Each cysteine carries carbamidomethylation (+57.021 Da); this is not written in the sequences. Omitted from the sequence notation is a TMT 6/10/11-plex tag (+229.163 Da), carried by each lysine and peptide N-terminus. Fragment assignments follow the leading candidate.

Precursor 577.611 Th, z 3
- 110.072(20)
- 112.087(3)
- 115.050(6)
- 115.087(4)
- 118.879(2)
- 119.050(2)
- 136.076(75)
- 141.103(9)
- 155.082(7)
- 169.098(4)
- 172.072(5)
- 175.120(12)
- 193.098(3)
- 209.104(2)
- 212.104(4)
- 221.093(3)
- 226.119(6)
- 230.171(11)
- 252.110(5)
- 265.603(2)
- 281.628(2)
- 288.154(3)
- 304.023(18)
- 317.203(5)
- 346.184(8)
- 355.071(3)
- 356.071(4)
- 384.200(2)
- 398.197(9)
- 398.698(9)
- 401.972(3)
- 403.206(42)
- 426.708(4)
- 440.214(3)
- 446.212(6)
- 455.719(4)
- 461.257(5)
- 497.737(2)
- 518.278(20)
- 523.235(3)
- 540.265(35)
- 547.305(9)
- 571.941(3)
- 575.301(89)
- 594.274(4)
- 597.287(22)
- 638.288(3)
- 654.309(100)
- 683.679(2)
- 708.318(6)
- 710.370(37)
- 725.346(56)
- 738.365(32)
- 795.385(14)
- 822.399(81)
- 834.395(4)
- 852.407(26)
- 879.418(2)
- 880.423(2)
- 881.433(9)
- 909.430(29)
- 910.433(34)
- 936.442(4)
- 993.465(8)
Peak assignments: 175.120 y1 +R, 346.184 y3 +GN, 403.206 y4 +G, 540.265 y5 +H, 597.287 y6 +G, 654.309 y7 +G, 725.346 y8 +A, 822.399 y9 +P, 879.418 y10 +G, 440.214 y10^2+, 936.442 y11 +G, 993.465 y12 +G, 317.203 b1 +S, 461.257 b3 +SG, 518.278 b4 +G, 575.301 b5 +G, 738.365 b6 +Y, 795.385 b7 +G, 852.407 b8 +G, 909.430 b9 +G, 523.235 y5-NH3, 708.318 y8-NH3, 834.395 b8-H2O, 547.305 a5, 710.370 a6, 881.433 a9, 571.941 precursor-NH3^3+, 115.050 GG internal, 141.103 PA-CO internal, 155.082 GP internal, 169.098 PA internal, 172.072 GN internal, 193.098 GY-CO internal, 212.104 GGP internal, 221.093 GY internal, 226.119 GPA internal, 252.110 GGH internal, 110.072 imm. H, 112.087 imm. R-NH3, 136.076 imm. Y, 230.171 cleaved tag, 880.423 y10 M+1
Peptide matches:
  SSGGGYGGGPAGGHGGNR (secure, 99%)
Modifications: only the fixed ones | Theoretical neutral mass: 1729.8083 Da | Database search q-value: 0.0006 | From protein: ATP-dependent DNA/RNA helicase DHX36 (DHX36, Q9H2U1) | Protein's organism: Homo sapiens | Neutral mass: 1729.811 Da | Order not shown by the fragments: S2-G3, G16-N17

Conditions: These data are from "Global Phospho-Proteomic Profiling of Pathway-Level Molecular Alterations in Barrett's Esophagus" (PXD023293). Sample organism: Homo sapiens. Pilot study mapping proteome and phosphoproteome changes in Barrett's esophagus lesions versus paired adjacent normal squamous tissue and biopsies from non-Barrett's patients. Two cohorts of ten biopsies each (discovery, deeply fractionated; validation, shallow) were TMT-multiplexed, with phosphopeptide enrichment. The sample: material: esophageal biopsy; multiplexed: Barrett's esophagus, paired adjacent normal and non-Barrett's control biopsies. The digesting enzyme was trypsin. Tandem mass spectra were obtained on Q Exactive HF-X. Processing: isotope clusters collapsed and converted to charge 1; other peaks left as measured.